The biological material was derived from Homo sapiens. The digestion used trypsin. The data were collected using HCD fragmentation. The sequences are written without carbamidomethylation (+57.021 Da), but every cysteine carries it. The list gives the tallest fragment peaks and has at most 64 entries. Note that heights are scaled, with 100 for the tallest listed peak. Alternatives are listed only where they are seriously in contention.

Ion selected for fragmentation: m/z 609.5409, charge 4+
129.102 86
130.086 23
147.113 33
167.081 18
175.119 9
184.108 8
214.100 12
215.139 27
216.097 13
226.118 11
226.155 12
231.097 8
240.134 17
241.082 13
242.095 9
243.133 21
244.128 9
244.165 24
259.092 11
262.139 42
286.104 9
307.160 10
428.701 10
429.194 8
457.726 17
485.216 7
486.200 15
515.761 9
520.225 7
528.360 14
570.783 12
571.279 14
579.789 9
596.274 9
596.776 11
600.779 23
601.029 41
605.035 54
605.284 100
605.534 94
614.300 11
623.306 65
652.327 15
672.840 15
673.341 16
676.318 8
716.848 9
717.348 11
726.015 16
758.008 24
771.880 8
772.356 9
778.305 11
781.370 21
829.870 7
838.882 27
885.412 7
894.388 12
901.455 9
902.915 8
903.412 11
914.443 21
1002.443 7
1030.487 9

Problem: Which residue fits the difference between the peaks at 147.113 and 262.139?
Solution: A residue mass of 115.027, that of aspartate (D), matches the observed gap of 115.026.

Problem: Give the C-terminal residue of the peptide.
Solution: K, lysine.

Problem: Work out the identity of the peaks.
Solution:
mz,ion
147.113,y1
262.139,y2
520.225,y4
778.305,y6
652.327,y10 2+
716.848,y11 2+
781.370,y12 2+
838.882,y13 2+
902.915,y14 2+
726.015,y17 3+
129.102,y1-H2O
130.086,y1-NH3
244.128,y2-H2O
579.789,y9-NH3 2+
829.870,y13-H2O 2+
242.095,b2-H2O
485.216,b4-H2O
486.200,b4-NH3
614.300,b5-NH3
307.160,b5-H2O 2+
428.701,b7-H2O 2+
429.194,b7-NH3 2+
605.035,p-H2O 4+
605.284,p-NH3 4+
231.097,EE-CO internal
241.082,EE-H2O internal
259.092,EE internal
605.534,p-NH3 4+ isotope
717.348,y11 2+ isotope
903.412,y14 2+ isotope

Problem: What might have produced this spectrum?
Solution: {"QMKDKQDEEQRLKEEEEDK": "99%"}

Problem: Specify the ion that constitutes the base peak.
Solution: m/z 605.284 corresponds to p-NH3 4+, i.e. the whole peptide after loss of ammonia.

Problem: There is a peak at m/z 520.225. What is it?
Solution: m/z 520.225 is y4: the last 4 residues (EEDK), charge 1+.